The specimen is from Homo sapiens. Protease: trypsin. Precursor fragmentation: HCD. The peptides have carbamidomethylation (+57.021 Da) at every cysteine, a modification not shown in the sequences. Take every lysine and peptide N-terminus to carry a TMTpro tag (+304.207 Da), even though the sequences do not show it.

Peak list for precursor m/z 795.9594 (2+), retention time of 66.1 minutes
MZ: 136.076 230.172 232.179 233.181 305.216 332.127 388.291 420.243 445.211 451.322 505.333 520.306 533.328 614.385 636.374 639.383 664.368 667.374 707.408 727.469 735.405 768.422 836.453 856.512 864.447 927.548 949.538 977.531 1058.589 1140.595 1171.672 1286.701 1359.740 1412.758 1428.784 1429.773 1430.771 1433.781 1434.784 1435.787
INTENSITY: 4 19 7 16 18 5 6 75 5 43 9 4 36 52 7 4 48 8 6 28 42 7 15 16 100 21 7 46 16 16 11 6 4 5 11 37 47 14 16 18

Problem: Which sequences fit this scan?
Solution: {"DIMAEIYK": "99%"}

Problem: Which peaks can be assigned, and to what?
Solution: Imm-Y = 136.076, intact tag = 305.216, int(MAE) = 332.127, b1 = 420.243, int(IMAE) = 445.211, y1 = 451.322, a2 = 505.333, b2 = 533.328, y2 = 614.385, a3 = 636.374, b3 = 664.368, a4 = 707.408, y3 = 727.469, b4 = 735.405, a5 = 836.453, y4 = 856.512, b5 = 864.447, y5 = 927.548, a6 = 949.538, b6 = 977.531, y6 = 1058.589, b7 = 1140.595, y7 = 1171.672

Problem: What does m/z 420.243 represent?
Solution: Peak m/z 420.243 -> b1: the first residue (D), charge 1+.